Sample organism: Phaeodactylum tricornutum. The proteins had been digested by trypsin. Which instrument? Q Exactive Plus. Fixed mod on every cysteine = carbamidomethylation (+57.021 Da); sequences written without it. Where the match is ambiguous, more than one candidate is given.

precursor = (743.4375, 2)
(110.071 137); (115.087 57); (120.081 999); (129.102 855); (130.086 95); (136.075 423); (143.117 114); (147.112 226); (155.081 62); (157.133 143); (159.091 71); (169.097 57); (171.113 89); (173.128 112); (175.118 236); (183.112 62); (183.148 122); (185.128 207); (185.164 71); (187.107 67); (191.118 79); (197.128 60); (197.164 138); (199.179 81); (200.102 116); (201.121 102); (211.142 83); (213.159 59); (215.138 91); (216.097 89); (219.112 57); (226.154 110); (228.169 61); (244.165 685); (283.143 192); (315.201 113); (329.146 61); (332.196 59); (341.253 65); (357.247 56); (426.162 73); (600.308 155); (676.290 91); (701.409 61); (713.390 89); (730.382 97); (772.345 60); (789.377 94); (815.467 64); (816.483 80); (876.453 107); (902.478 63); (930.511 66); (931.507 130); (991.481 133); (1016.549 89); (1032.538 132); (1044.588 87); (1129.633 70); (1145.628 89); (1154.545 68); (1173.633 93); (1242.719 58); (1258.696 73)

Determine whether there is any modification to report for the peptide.
Modifications to report: none.

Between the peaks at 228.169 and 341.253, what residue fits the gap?
The two peaks differ by 113.084; this matches leucine or isoleucine (L/I), residue mass 113.084.

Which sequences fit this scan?
* KVLIGDEFNLLPK (99%)

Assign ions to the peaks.
120.081 immonium F | 129.102 y1-H2O | 130.086 y1-NH3 | 147.112 y1 | 211.142 b2-NH3 | 226.154 y2-H2O | 228.169 b2 | 244.165 y2 | 341.253 b3 | 357.247 y3 | 1016.549 b9 | 1032.538 y9 | 1129.633 b10 | 1145.628 y10 | 1242.719 b11 | 1258.696 y11
Likely interfering peptide: LAFYDYIGNNPAK, charge 2, m/z 743.37; its peaks: 185.128 b2 | 315.201 y3 | 332.196 b3 | 600.308 y6 | 713.390 y7 | 876.453 y8 | 991.481 y9 | 1154.545 y10